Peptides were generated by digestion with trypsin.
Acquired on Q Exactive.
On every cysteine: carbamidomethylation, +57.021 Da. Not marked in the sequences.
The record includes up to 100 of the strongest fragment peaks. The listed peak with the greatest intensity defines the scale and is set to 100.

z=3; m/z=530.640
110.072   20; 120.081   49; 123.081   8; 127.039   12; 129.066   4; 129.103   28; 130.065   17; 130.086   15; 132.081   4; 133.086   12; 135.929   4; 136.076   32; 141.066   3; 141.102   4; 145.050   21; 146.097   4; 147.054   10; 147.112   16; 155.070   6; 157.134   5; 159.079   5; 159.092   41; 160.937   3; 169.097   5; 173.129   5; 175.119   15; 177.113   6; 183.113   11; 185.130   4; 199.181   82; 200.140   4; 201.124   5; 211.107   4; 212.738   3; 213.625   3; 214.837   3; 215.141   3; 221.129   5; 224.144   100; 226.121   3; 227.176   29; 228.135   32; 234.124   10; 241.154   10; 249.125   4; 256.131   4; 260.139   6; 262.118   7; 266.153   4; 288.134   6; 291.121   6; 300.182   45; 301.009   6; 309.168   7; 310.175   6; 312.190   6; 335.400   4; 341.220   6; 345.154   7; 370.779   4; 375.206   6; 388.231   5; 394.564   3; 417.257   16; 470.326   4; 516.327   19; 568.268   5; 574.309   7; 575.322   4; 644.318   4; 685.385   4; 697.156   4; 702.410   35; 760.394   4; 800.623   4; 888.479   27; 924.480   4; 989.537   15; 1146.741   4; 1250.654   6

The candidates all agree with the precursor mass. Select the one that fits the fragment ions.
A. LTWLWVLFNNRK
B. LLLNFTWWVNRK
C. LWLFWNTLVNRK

The answer is B, LLLNFTWWVNRK. Matching b and y ions: 4 for A, 8 for B and 3 for C.

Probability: 99%
Fragment ions:
- a2+, 199.181
- immonium F, 120.081
- immonium W, 159.092
- b6+, 702.410
- b2+, 227.176
- y1-H2O+, 129.103
- y6+, 888.479
- y4+, 516.327
- y3+, 417.257
- y1+, 147.112
- y1-NH3+, 130.086
- y7+, 989.537
- y9+, 1250.654
- int LLN, 341.220
- int LNF, 375.206
- b6-NH3+, 685.385